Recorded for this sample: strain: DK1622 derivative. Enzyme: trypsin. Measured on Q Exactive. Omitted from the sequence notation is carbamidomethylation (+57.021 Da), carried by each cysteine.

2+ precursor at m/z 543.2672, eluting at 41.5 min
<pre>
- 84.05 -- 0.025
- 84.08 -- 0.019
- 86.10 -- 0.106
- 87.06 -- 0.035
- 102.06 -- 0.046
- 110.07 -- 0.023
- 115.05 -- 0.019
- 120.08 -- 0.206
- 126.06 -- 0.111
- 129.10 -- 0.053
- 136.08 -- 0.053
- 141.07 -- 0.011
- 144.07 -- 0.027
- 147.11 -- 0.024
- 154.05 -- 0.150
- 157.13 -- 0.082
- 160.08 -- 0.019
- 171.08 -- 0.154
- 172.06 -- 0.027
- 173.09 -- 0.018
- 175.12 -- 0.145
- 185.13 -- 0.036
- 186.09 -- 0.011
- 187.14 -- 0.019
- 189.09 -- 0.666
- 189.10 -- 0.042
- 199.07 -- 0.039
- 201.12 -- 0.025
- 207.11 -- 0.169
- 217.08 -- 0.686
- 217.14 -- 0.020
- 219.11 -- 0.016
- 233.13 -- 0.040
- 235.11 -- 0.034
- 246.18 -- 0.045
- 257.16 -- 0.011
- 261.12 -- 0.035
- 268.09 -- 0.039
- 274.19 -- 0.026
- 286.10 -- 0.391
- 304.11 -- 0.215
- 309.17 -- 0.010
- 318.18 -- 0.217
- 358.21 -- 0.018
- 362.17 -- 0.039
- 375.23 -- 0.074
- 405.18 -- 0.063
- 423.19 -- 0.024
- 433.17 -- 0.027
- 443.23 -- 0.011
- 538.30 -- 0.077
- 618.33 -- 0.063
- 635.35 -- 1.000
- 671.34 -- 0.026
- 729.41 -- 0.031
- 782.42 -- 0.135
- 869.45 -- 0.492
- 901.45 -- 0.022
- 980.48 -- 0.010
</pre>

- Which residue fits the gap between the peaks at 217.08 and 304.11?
  Difference 87.03, in line with serine (S) (residue mass 87.03).

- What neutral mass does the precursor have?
  In daltons, 1084.520, from (m/z − 1.00728) × 2.

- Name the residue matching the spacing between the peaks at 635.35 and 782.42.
  That is a gap of 147.07, so it matches phenylalanine (F) (residue mass 147.07).

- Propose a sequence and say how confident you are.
  SESFPYTVR
Match confidence: high, 99%

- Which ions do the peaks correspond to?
  84.05  imm(E-18)
102.06  imm(E)
120.08  imm(F)
136.08  imm(Y)
175.12  y1
189.09  a2
199.07  b2-18
201.12  TV internal
207.11  SF-28 internal
217.08  b2
233.13  PY-28 internal
235.11  SF internal
257.16  y2-17
261.12  PY internal
274.19  y2
286.10  b3-18
304.11  b3
309.17  y5-18^2
318.18  y5^2
358.21  y3-17
362.17  PYT internal
375.23  y3
433.17  b4-18
538.30  y4
618.33  y5-17
635.35  y5
782.42  y6
869.45  y7
980.48  y8-18

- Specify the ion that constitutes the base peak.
  m/z: 635.35 | Ion: y5 | Description: the last 5 residues (PYTVR), charge 1+

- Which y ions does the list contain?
  y1, y2, y3, y4, y5, y6 and y7.

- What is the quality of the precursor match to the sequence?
  Calculated m/z 543.2667 implies an error of +0.8 ppm.